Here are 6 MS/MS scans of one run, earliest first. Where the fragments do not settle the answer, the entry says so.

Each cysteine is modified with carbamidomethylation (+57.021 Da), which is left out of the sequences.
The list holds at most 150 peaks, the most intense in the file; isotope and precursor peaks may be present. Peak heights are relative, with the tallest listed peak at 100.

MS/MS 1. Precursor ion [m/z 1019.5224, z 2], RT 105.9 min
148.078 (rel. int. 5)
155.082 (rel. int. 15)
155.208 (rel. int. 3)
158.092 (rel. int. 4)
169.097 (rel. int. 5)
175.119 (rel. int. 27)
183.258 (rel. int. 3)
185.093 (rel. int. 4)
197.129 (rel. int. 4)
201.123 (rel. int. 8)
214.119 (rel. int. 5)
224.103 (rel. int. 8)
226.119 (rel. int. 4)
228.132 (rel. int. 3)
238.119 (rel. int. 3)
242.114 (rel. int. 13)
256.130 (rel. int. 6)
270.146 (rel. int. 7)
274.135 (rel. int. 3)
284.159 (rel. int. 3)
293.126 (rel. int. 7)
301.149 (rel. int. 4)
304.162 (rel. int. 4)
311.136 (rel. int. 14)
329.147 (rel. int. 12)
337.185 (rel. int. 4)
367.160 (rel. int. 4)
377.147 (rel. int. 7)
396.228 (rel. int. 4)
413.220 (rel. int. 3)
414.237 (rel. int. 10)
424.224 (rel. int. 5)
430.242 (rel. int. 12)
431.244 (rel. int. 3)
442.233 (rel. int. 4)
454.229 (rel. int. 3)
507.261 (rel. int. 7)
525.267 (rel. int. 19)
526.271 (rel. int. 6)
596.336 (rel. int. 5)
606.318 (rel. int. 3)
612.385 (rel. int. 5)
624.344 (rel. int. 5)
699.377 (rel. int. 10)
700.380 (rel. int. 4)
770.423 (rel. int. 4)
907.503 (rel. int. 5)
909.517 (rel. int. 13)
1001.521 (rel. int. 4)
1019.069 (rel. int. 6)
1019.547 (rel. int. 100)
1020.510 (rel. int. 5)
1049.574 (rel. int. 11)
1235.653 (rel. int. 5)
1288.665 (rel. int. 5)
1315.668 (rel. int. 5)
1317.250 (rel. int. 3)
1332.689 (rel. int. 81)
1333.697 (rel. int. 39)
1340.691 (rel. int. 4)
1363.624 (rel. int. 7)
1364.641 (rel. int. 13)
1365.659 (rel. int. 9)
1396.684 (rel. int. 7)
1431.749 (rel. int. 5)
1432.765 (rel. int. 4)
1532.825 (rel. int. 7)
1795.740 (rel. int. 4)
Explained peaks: y1 +R (175.12), y4 +PSA (430.24), y7 +PAT (699.38), y9 +PL (909.52), y14 (1396.68), b2 +PG (155.08), b3 +S (242.11), b4 +S (329.15), b5 +L (442.23), y1-17 (158.09), y4-17 (413.22), y11-64 (1049.57), y14-64 (1332.69), b3-18 (224.10), b4-18 (311.14), b5-18 (424.22), b6-18 (525.27), b7-18 (624.34), a3 (214.12), a5 (414.24), int(PSA-18) (238.12), int(PSA) (256.13), int(PAT) (270.15), int(PATPS) (454.23), y4 M+1 (431.24), b6-18 M+1 (526.27), y7 M+1 (700.38), y14-64 M+1 (1333.70)
Leading candidate: PGSSLTVPGEGM(ox)PLPATPSAR, 90%
PTMs: oxidation on M12
Error: +5.0 ppm
Intensity explained: 54%
Bonds covered: 9 of 20

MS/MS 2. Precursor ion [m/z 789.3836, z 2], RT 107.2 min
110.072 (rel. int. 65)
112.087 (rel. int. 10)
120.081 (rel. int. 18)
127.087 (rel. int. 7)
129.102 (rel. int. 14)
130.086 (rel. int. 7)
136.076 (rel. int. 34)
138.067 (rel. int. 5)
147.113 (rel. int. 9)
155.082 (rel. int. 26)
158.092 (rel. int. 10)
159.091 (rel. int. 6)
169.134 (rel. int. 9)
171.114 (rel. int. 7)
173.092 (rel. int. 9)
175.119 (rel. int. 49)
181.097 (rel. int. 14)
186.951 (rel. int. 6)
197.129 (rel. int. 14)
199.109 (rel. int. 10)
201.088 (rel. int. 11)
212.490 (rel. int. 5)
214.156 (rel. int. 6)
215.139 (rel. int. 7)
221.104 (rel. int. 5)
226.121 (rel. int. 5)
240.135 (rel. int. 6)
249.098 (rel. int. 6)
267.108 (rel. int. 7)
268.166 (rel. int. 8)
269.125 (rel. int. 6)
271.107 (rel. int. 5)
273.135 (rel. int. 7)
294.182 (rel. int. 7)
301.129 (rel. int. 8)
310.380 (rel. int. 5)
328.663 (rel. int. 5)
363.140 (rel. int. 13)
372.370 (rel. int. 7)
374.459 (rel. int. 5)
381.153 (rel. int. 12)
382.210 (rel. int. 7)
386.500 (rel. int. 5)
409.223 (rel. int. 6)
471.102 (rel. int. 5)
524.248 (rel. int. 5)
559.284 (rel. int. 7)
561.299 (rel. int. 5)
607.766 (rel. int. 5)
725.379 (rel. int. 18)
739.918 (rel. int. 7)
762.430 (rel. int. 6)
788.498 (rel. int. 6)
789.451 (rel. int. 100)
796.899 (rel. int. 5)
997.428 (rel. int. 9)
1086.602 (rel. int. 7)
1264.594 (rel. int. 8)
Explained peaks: y1 +R (175.12), y3 +YA (409.22), y4 +D (524.25), y9 (997.43), y12 +PGL (1264.59), b2 +EA (201.09), y1-17 (158.09), a2 (173.09), int(LPG) (268.17), immonium R-17 (112.09), immonium Y (136.08)
Leading candidate: EALPGLSAAEDDYAR, 70%

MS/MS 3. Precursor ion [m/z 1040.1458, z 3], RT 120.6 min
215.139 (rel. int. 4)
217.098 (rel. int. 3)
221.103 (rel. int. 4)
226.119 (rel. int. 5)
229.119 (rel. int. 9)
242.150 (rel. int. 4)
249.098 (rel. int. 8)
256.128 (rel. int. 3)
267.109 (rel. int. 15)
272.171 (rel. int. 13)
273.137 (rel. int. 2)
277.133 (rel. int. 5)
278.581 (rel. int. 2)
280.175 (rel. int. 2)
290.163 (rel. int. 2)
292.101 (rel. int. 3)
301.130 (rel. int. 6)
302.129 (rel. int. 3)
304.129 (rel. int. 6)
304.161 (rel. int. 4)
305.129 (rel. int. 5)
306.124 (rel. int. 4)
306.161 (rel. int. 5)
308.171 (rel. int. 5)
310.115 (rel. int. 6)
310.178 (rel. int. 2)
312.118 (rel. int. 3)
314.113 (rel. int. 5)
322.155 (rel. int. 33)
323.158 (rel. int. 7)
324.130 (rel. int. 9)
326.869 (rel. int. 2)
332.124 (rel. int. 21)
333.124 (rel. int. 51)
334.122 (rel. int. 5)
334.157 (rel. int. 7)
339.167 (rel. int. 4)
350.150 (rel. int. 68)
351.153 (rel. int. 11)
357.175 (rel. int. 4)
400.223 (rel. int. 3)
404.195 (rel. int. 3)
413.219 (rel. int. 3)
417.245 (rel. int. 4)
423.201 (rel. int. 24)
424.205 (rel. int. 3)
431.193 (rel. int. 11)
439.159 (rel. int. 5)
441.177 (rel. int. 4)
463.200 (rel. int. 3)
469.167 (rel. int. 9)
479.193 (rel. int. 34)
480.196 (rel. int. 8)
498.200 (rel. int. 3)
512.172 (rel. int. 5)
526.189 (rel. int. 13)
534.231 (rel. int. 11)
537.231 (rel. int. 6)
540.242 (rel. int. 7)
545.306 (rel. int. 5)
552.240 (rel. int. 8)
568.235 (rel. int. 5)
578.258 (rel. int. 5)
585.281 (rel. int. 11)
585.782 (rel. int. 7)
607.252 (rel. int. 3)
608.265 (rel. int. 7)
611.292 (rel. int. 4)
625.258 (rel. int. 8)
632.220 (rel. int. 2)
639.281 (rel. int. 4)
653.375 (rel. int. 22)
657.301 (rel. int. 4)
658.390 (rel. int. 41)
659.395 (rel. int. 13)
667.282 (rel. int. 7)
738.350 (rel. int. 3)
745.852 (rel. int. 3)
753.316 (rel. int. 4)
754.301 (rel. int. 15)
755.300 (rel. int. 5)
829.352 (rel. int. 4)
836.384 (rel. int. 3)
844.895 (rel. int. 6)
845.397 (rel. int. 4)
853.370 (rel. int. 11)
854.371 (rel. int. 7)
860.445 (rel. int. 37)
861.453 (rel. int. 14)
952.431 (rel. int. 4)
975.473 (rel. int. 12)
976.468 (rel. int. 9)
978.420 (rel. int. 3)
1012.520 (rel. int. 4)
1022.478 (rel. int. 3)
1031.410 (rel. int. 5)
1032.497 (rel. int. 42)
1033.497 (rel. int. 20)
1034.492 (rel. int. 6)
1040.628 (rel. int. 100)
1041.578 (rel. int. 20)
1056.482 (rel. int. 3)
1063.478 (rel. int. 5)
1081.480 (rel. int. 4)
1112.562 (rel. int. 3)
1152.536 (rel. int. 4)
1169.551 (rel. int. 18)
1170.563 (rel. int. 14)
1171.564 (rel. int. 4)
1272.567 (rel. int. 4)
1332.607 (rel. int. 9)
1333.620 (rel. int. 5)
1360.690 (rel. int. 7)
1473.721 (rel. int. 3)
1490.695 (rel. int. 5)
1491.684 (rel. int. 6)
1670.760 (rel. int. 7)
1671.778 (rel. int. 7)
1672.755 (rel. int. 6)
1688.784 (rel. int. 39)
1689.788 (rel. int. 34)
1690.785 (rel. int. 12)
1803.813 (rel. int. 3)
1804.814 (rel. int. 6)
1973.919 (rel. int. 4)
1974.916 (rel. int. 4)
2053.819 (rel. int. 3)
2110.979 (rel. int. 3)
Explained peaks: y2 +ER (304.16), y3 +L (417.25), y4 +Q (545.31), y5 +L (658.39), y7 +SD (860.45), y8 +D (975.47), y9 +G (1032.50), y10 +H (1169.55), y10(2+) (585.28), y11 +Y (1332.61), y13 +GT (1490.70), y13(2+) (745.85), y15 +PT (1688.78), y15(2+) (844.90), y16 +D (1803.81), y18 +GI (1973.92), y19 +H (2110.98), b2 +FW(ox) (350.15), b3 +E (479.19), b4 +V (578.26), y3-17 (400.22), y10-17 (1152.54), y15-18 (1670.76), y15-17(2+) (836.38), b19-18(2+) (1063.48), a2 (322.16), int(EV) (229.12), int(LQ) (242.15), int(EH-18) (249.10), int(PTG) (256.13), int(EH) (267.11), int(YH-28) (273.14), int(YH) (301.13), int(W(ox)E-28) (304.13), int(HGI) (308.17), int(HGD) (310.12), int(W(ox)E-18) (314.11), int(EHG) (324.13), int(W(ox)E) (332.12), int(DLQ) (357.18), int(HGID) (423.20), int(W(ox)EV) (431.19), int(DEHG) (439.16), int(SDEH) (469.17), int(PTGTYH) (657.30), a2 M+1 (323.16), b2 M+1 (351.15), int(HGID) M+1 (424.21), b3 M+1 (480.20), y10(2+) M+1 (585.78), y5 M+1 (659.40), y15(2+) M+1 (845.40), y7 M+1 (861.45), y8 M+1 (976.47), y9 M+1 (1033.50), y9 M+2 (1034.49), y10 M+1 (1170.56), y10 M+2 (1171.56), y11 M+1 (1333.62), y15 M+1 (1689.79), y15 M+2 (1690.79), y16 M+1 (1804.81), y18 M+1 (1974.92)
Leading candidate: FW(ox)EVVSDEHGIDPTGTYHGDSDLQLER, 75%

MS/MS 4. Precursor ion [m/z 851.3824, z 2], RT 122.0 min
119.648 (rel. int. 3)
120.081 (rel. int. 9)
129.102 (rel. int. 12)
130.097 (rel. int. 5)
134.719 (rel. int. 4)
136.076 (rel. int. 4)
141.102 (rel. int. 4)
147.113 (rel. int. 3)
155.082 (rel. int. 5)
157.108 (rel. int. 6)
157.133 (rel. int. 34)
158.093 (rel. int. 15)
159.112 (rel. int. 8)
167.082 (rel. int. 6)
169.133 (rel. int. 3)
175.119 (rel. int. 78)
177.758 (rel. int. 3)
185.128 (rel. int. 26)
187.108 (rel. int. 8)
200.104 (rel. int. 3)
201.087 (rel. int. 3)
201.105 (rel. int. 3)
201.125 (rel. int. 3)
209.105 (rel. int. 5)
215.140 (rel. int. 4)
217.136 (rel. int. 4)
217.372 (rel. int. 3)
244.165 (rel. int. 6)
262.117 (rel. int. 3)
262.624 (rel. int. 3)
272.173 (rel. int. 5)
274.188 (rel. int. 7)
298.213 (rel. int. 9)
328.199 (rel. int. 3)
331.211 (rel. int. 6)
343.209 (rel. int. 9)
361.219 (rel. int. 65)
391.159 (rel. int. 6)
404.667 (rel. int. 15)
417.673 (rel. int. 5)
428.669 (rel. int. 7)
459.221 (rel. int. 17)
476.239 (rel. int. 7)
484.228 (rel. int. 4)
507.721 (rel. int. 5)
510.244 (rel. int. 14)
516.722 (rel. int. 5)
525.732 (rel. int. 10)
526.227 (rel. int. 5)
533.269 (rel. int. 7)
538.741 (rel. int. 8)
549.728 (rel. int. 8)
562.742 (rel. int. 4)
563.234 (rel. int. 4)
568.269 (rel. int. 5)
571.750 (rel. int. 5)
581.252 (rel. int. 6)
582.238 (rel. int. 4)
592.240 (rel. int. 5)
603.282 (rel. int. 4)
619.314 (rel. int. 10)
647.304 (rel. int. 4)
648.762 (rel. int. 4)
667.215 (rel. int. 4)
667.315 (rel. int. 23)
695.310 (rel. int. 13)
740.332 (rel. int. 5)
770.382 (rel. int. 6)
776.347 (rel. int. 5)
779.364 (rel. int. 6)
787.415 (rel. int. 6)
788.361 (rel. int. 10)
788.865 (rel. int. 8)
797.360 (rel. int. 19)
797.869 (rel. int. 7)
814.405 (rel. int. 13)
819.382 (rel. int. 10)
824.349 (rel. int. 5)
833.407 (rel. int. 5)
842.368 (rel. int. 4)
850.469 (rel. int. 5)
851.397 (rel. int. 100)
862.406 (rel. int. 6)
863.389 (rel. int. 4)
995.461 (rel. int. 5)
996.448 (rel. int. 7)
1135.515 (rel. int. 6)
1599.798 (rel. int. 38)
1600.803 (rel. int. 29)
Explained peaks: y1 +R (175.12), y2 +V (274.19), y3 +S (361.22), y4 +D (476.24), b2 +AI (185.13), b3 +L (298.21), b6 +MD(ca)L (695.31), b7 +E (824.35), y1-18 (157.11), y1-17 (158.09), y3-18 (343.21), y4-17 (459.22), y8-64 (814.41), a2 (157.13), a6 (667.32), precursor-64(2+) (819.38), precursor-18(2+) (842.37)
Leading candidate: AILMDLEPGTM(ox)DSVR plus a calcium ion in place of two protons (+37.947 Da), site not determined, 85% / AILM(ox)DLEPGTMDSVR and a calcium ion in place of two protons (+37.947 Da), position not fixed by the fragments, 5%

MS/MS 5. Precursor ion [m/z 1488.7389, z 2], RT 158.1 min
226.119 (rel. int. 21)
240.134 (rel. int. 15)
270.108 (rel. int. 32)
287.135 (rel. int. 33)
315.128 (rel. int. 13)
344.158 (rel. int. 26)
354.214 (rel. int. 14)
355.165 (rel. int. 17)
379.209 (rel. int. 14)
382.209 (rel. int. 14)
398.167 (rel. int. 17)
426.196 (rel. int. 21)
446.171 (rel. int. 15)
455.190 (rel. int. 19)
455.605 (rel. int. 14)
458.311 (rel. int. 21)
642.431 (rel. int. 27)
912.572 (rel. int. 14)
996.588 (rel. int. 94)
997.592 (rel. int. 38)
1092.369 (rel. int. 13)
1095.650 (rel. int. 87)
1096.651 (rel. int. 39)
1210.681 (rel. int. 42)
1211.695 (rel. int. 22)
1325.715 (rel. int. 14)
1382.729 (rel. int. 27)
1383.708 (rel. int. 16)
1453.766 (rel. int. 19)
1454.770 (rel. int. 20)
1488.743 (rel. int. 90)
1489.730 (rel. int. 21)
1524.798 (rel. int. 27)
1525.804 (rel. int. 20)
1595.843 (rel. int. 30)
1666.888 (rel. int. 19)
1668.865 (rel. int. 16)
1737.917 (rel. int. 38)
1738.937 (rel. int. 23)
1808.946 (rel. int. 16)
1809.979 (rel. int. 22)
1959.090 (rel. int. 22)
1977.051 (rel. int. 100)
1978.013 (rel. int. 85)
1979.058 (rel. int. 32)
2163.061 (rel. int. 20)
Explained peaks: y4 (458.31), y6 +AL (642.43), y9 +PQE (996.59), y10 +V (1095.65), y11 +D (1210.68), y12 +D (1325.72), y13 +G (1382.73), y14 +A (1453.77), y15 +A (1524.80), y16 +A (1595.84), y17 +A (1666.89), y18 +A (1737.92), y19 +A (1808.95), y21 +PA (1977.05), b5 (446.17), int(QP) (226.12), int(PAA) (240.13), int(GPD) (270.11), int(AGGE) (315.13), int(PQE) (355.17), int(PAAAA) (382.21), int(PDGQ) (398.17), int(PQEA) (426.20), y9 M+1 (997.59), y10 M+1 (1096.65), y14 M+1 (1454.77), y15 M+1 (1525.80)
Leading candidate: MAGGEVGPDGQPAAAAAAAGDDVPQEALGLLR isolated at M+1, 90%
PTMs: none
Intensity explained: 62%
Bonds covered: 15 of 31

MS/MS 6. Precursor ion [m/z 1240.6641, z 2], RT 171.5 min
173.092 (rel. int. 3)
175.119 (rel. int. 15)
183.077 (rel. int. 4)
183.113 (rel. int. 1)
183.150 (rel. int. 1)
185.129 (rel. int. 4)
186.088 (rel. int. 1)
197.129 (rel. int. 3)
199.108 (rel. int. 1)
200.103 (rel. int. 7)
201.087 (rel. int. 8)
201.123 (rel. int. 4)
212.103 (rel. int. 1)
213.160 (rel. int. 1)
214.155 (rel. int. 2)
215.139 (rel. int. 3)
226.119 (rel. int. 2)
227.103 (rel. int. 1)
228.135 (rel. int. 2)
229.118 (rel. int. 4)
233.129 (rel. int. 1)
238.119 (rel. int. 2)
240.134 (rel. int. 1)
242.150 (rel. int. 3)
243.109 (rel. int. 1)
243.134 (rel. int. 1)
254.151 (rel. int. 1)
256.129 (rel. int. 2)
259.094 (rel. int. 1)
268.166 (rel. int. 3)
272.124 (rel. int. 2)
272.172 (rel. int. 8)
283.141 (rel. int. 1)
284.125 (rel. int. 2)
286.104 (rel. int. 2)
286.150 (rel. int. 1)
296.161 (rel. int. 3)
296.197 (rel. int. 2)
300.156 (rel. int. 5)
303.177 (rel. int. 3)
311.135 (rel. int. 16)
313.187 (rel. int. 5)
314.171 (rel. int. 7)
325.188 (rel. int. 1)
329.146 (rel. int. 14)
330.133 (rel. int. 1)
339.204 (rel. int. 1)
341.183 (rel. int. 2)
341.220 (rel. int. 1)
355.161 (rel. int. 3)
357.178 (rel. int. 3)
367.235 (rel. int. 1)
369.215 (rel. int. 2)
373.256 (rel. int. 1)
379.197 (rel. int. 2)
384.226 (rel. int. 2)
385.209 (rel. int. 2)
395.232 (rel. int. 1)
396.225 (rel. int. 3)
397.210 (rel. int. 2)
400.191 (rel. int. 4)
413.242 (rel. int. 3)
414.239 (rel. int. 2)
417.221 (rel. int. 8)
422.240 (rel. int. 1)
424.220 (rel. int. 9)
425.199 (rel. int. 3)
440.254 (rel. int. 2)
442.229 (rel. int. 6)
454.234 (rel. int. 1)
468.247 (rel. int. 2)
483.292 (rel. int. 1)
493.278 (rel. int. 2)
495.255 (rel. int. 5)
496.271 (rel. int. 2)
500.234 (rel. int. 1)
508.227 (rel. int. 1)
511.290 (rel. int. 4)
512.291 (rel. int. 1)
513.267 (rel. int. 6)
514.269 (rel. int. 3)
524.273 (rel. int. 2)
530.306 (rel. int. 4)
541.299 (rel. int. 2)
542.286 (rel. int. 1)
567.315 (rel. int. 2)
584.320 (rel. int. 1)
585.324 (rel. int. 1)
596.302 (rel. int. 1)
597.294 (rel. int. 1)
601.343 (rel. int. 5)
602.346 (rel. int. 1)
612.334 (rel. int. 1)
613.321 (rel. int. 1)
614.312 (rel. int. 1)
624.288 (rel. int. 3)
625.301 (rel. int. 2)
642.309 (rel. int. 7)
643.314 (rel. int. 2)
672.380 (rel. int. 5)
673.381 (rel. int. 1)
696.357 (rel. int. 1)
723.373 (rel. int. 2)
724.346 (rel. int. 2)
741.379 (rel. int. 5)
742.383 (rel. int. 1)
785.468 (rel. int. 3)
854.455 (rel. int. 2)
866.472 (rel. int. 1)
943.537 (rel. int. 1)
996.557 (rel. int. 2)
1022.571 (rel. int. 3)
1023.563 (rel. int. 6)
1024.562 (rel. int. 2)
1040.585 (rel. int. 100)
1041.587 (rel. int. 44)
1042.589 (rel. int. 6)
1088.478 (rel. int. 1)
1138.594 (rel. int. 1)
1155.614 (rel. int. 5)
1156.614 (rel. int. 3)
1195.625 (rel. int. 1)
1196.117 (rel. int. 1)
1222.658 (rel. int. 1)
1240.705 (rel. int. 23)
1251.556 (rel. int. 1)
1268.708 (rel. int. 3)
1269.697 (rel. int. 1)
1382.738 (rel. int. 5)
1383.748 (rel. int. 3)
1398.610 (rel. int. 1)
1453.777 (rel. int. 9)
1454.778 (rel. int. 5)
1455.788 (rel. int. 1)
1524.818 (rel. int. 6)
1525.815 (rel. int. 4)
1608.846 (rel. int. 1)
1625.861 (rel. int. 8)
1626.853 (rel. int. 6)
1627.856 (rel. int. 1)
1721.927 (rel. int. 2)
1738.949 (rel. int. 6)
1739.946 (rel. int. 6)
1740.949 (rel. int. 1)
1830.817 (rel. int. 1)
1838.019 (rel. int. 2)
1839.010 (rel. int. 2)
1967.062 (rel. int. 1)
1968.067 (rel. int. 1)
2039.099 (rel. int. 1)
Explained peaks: y1 +R (175.12), y2 +Q (303.18), y3 +N (417.22), y4 +I (530.31), y5 +A (601.34), y6 +A (672.38), y7 +L (785.47), y9 +GT (943.54), y10 +P (1040.59), y11 +D (1155.61), y12 +L (1268.71), y13 +N (1382.74), y14 +A (1453.78), y15 +A (1524.82), y16 +T (1625.86), y17 +L (1738.95), y18 +V (1838.02), y19 +E (1967.06), b2 +EA (201.09), b3 +Q (329.15), b4 +L (442.23), b5 +A (513.27), b6 +E (642.31), b7 +V (741.38), b8 +L (854.46), y2-17 (286.15), y3-17 (400.19), y4-18 (512.29), y5-17 (584.32), y10-18 (1022.57), y10-17 (1023.56), y11-17 (1138.59), y16-17 (1608.85), y17-17 (1721.93), b2-18 (183.08), b3-18 (311.14), b4-18 (424.22), b4-17 (425.20), b5-18 (495.26), b7-18 (723.37), b7-17 (724.35), a2 (173.09), a6 (614.31), int(LA) (185.13), int(AN) (186.09), int(LT-18) (197.13), int(AQ) (200.10), int(EV-28) (201.12), int(VL) (213.16), int(QL-28) (214.16), int(LT) (215.14), int(NL) (228.14), int(EV) (229.12), int(PGT-18) (238.12), int(QL) (242.15), int(NQ) (243.11), int(PGT) (256.13), int(LAE-18) (296.16), int(AEV) (300.16), int(AQL) (313.19), int(LAE) (314.17), int(PGTL) (369.22), int(AQLA) (384.23), int(LAEV) (413.24), int(PGTLA) (440.25), int(PGTLAA) (511.29), b5 M+1 (514.27), y5-17 M+1 (585.32), y5 M+1 (602.35), b6 M+1 (643.31), y6 M+1 (673.38), b7 M+1 (742.38), y10-17 M+1 (1024.56), y10 M+1 (1041.59), y10 M+2 (1042.59), y11 M+1 (1156.61), y13 M+1 (1383.75), y14 M+1 (1454.78), y14 M+2 (1455.79), y15 M+1 (1525.82), y16 M+1 (1626.85), y16 M+2 (1627.86), y17 M+1 (1739.95), y17 M+2 (1740.95), y18 M+1 (1839.01), y19 M+1 (1968.07)
Leading candidate: EAQLAEVLTAANLDPGTLAAINQR isolated at M+1, 99%
PTMs: none
Intensity explained: 79%
Bonds covered: 21 of 23

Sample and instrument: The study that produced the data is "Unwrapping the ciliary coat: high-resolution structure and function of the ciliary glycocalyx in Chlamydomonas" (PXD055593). Organism of origin: Chlamydomonas reinhardtii. The sample: strain: M32; genotype: wild type; material: isolated cilia. Peptides were generated by digestion with trypsin. Instrument: Q Exactive HF, HCD.